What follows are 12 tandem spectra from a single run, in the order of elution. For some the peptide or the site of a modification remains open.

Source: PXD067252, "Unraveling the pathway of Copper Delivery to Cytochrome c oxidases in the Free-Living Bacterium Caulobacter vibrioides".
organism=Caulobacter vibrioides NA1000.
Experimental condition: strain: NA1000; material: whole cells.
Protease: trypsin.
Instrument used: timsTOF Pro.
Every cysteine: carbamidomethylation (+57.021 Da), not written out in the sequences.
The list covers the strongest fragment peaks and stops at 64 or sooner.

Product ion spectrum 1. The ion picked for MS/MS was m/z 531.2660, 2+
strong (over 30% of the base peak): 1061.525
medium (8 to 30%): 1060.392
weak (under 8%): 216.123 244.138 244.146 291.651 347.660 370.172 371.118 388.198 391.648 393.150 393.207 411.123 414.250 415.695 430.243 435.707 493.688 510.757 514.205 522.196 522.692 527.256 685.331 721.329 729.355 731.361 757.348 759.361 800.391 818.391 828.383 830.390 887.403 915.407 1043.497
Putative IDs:
* SRPADTEASK (99%)
Modifications: none
Annotation: y7+ 721.329, y8+ 818.391, b2+ 244.138, b5+ 527.256, b7+ 757.348, b8+ 828.383, b9+ 915.407, y8-H2O+ 800.391, b7-H2O++ 370.172, a7+ 729.355, precursor+ 1061.525

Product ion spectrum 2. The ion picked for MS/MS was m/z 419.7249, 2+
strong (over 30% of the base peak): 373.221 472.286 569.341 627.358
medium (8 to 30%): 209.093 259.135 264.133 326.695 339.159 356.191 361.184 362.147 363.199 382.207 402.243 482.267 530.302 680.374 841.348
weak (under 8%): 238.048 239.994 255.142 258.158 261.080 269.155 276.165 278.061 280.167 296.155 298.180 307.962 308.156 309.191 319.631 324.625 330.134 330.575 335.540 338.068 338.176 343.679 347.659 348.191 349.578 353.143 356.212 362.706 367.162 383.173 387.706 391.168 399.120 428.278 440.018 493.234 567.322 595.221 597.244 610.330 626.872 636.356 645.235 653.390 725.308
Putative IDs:
* GET[Dehydrated]PVPTR (85%)
Modifications: dehydration on T3
Annotation: y2+ 276.165, y3+ 373.221, y4+ 472.286, y5+ 569.341, y6++ 326.695, b4+ 367.162, y2-H2O+ 258.158, y3-NH3+ 356.191, y7-H2O++ 382.207, internal-T[Dehydrated]PV 280.167

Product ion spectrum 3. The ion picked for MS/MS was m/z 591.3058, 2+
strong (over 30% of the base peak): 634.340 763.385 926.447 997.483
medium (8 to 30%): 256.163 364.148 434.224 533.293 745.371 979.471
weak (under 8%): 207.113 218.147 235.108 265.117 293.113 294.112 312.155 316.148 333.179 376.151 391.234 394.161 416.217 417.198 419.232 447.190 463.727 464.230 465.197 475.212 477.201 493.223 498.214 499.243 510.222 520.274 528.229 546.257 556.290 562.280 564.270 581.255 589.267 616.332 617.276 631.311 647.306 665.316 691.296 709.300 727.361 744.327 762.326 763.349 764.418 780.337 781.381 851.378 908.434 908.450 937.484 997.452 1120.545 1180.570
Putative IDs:
* AIAYETVTDAK (99%)
Modifications: none
Annotation: y2+ 218.147, y3+ 333.179, y4+ 434.224, y5+ 533.293, y6+ 634.340, y7+ 763.385, y8+ 926.447, y8++ 463.727, y9+ 997.483, y9++ 499.243, b3+ 256.163, b4+ 419.232, y3-NH3+ 316.148, y4-H2O+ 416.217, y4-NH3+ 417.198, y6-H2O+ 616.332, y7-H2O+ 745.371, y8-H2O+ 908.434, y9-H2O+ 979.471, b6-H2O+ 631.311, a4+ 391.234, internal-AY-CO 207.113, internal-AY 235.108, internal-YE-CO 265.117, internal-YE 293.113, internal-AYE 364.148, internal-YET-H2O 376.151, internal-YET 394.161, internal-AYET 465.197

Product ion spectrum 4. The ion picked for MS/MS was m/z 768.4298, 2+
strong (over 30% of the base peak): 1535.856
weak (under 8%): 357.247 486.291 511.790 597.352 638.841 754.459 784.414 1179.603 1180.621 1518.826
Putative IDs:
* LNDNGLRPAVEPLK (90%)
Modifications: none
Annotation: y3+ 357.247, y4+ 486.291, y11++ 597.352, b11+ 1179.603, b12++ 638.841, precursor+ 1535.856

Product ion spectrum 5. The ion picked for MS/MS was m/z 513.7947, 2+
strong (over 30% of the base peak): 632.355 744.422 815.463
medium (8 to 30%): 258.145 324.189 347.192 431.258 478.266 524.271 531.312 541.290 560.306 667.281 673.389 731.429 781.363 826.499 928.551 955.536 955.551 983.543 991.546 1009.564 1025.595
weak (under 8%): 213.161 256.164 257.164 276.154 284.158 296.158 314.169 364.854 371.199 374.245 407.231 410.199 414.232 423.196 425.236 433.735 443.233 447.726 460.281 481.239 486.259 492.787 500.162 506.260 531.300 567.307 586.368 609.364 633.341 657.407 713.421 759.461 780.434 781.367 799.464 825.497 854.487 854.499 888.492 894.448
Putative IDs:
* AE[Dehydrated]LVTAIAEK (60%)
Annotation: y2+ 276.154, y3+ 347.192, y4+ 460.281, y5+ 531.312, y6+ 632.355, y7+ 731.429, y9+ 955.551, b3+ 296.158, b6+ 567.307, y2-H2O+ 258.145, y7-H2O+ 713.421, y8-H2O+ 826.499, b5-H2O+ 478.266, internal-AIA 256.164, internal-IAE 314.169, internal-E[Dehydrated]LV 324.189, internal-E[Dehydrated]LVT 425.236

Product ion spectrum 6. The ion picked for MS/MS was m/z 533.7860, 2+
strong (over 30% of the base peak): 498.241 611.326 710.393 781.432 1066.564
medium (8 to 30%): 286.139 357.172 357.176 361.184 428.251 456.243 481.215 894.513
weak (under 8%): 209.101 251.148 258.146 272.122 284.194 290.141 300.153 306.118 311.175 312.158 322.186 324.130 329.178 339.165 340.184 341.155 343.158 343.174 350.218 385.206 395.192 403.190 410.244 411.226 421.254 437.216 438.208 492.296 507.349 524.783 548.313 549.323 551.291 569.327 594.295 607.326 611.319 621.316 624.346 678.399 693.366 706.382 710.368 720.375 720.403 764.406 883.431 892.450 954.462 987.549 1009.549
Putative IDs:
* GDLAVIHADR (99%)
Modifications: none
Annotation: y2+ 290.141, y3+ 361.184, y4+ 498.241, y5+ 611.326, y6+ 710.393, y7+ 781.432, y8+ 894.513, y9+ 1009.549, b3+ 286.139, b4+ 357.176, b5+ 456.243, b6+ 569.327, b7+ 706.382, b9+ 892.450, y3-H2O+ 343.174, y4-NH3+ 481.215, y5-NH3+ 594.295, y6-NH3+ 693.366, y7-NH3+ 764.406, b4-H2O+ 339.165, a3+ 258.146, a5+ 428.251, precursor-H2O++ 524.783, precursor+ 1066.564, internal-HA 209.101, internal-IH 251.148, internal-LAV 284.194, internal-DLA 300.153, internal-IHA 322.186, internal-HAD 324.130, internal-VIH 350.218, internal-AVIH 421.254, internal-IHAD 437.216

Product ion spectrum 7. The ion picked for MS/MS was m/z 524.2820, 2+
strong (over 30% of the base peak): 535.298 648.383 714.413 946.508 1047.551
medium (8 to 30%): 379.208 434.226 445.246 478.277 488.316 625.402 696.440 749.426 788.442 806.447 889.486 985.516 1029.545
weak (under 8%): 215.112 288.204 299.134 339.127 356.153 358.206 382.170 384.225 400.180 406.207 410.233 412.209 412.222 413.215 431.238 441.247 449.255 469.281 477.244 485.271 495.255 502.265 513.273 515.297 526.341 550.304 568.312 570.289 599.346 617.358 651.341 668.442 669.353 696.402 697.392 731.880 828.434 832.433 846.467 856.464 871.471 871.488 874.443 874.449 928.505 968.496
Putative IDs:
* TGT[Dehydrated]GTLGVFGR (85%)
Modifications: dehydration on T3
Annotation: y3+ 379.208, y4+ 478.277, y5+ 535.298, y6+ 648.383, y7+ 749.426, y8+ 806.447, y9+ 889.486, y9++ 445.246, y10+ 946.508, b4+ 299.134, b5+ 400.180, b7+ 570.289, b8+ 669.353, y2-NH3+ 215.112, y8-H2O+ 788.442, y9-H2O+ 871.471, y10-H2O+ 928.505, b5-H2O+ 382.170, b6-H2O+ 495.255, b8-H2O+ 651.341, precursor+ 1047.551

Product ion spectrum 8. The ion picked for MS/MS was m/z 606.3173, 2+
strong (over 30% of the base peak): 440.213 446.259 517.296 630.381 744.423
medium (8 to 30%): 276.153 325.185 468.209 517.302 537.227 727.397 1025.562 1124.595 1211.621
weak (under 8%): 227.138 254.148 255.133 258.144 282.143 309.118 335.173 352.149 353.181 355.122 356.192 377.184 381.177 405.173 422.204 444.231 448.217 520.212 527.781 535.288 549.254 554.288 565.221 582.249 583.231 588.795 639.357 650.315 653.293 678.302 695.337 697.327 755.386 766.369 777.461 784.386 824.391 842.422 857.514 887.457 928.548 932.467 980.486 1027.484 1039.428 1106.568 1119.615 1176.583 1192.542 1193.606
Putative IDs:
* DAD[Dehydrated]ALNLAGIEK (85%)
Modifications: dehydration on D3
Annotation: y2+ 276.153, y4+ 446.259, y5+ 517.296, y6+ 630.381, y7+ 744.423, y8+ 857.514, y9+ 928.548, y10+ 1025.562, b4+ 355.122, b5+ 468.209, b6+ 582.249, b7+ 695.337, b8+ 766.369, y2-H2O+ 258.144, y7-NH3+ 727.397, b6-NH3+ 565.221, b7-NH3+ 678.302, a5+ 440.213, precursor+ 1211.621, internal-D[Dehydrated]AL 282.143, internal-AD[Dehydrated]AL 353.181, internal-NLAG 356.192

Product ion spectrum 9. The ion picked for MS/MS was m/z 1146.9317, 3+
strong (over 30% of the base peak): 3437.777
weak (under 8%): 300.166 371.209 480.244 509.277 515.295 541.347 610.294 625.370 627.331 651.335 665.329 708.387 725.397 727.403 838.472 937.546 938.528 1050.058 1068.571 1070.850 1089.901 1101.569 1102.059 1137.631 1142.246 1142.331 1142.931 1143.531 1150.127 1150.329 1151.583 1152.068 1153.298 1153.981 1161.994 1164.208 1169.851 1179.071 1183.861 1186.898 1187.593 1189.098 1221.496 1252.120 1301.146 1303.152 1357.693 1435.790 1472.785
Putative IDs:
* VAQAQQVIVEATPVTASGCVRPVENTN[Deamidated]CLVVK (20%)
* VAQAQQVIVEATPVTASGCVRPVEN[Deamidated]TNCLVVK (20%)
Annotation (top candidate): y21++ 1151.583, y24++ 1301.146, y25++ 1357.693, b7+ 725.397, b8+ 838.472, b9+ 937.546, b11+ 1137.631, b25++ 1303.152

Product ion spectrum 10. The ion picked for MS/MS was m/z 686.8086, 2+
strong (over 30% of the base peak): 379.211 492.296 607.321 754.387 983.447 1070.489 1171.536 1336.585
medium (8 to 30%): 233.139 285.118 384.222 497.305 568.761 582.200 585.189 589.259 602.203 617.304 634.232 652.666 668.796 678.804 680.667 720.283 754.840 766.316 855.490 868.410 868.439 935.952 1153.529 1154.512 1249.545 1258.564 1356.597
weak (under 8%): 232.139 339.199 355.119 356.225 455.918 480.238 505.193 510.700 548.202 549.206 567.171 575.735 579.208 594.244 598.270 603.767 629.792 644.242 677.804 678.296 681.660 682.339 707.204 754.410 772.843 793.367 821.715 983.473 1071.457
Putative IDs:
* NSTSDNFDLFGR (99%)
Modifications: none
Annotation: y2+ 232.139, y3+ 379.211, y4+ 492.296, y5+ 607.321, y6+ 754.387, y7+ 868.439, y8+ 983.447, y9+ 1070.489, y10+ 1171.536, y11+ 1258.564, y11++ 629.792, b5+ 505.193, y10-H2O+ 1153.529, y10-NH3+ 1154.512, b3-H2O+ 285.118, b6-NH3+ 602.203, precursor-H2O++ 677.804, precursor-NH3++ 678.296

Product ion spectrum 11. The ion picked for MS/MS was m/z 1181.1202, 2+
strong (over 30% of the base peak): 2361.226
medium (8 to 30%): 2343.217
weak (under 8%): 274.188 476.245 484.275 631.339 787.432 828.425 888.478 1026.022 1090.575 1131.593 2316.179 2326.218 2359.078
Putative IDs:
* TPITAFNT[Dehydrated]TTGAITTTPTISDVR (15%)
* TPITAFNTTT[Dehydrated]GAITTTPTISDVR (10%)
* TPITAFNTT[Dehydrated]TGAITTTPTISDVR (10%)
Annotation (top candidate): y2+ 274.188, y4+ 476.245, y7+ 787.432, y8+ 888.478, y10+ 1090.575, b5+ 484.275, b6+ 631.339, b8+ 828.425, precursor+ 2361.226

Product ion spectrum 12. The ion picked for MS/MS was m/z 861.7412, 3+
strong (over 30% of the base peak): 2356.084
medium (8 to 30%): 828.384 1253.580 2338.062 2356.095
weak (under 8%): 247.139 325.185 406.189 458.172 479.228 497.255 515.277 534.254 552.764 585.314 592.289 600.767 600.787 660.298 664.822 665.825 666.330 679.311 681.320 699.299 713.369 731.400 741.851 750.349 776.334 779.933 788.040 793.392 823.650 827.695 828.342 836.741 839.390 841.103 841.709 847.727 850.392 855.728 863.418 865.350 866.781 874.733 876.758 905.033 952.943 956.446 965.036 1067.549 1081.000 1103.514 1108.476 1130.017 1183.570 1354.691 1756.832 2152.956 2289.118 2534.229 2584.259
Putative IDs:
* NLPTGTIHADYFPDNVFFQSN[Deamidated]GK (90%)
Modifications: deamidation on N21
Annotation: y4+ 406.189, y5+ 534.254, y6+ 681.320, y7+ 828.384, y11+ 1253.580, y20++ 1130.017, y21+ 2356.084, b3+ 325.185, b11+ 1183.570, b11++ 592.289, b12++ 665.825, y21-H2O+ 2338.062, b19-NH3++ 1081.000, precursor-H2O+++ 855.728, b12++ M+1 666.330